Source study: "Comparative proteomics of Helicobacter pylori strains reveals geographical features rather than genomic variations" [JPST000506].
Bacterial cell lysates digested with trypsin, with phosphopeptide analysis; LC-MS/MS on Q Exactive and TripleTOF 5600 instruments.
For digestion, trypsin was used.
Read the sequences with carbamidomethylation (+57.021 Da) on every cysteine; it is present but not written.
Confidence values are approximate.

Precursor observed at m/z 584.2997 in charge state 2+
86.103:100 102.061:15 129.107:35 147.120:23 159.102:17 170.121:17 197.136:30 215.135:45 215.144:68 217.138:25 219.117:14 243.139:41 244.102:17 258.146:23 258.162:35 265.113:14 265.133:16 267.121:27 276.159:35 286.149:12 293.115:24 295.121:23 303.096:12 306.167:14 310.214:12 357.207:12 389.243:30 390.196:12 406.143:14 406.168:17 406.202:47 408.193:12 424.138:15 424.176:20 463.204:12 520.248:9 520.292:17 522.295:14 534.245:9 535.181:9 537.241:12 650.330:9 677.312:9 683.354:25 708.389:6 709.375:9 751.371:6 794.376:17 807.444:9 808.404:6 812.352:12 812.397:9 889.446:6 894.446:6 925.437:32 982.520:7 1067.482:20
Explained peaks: 147.120 is y1; 276.159 is y2; 389.243 is y3; 520.292 is y4; 683.354 is y5; 812.397 is y6; 243.139 is b2; 129.107 is y1-H2O; 258.146 is y2-H2O; 794.376 is y6-H2O; 215.135 is a2; 406.202 is internal IEY; 537.241 is internal IEYM
Possible identities: {"EIIEYMIEK": 0.99}
PTMs: none; Elemental formula: C53H86N10O17S; Calculated mass: 1166.5893 Da; Precursor error: -3.8 ppm; Intensity explained: 31%; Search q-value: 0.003; Protein's organism: Helicobacter pylori; Measured neutral mass: 1166.585 Da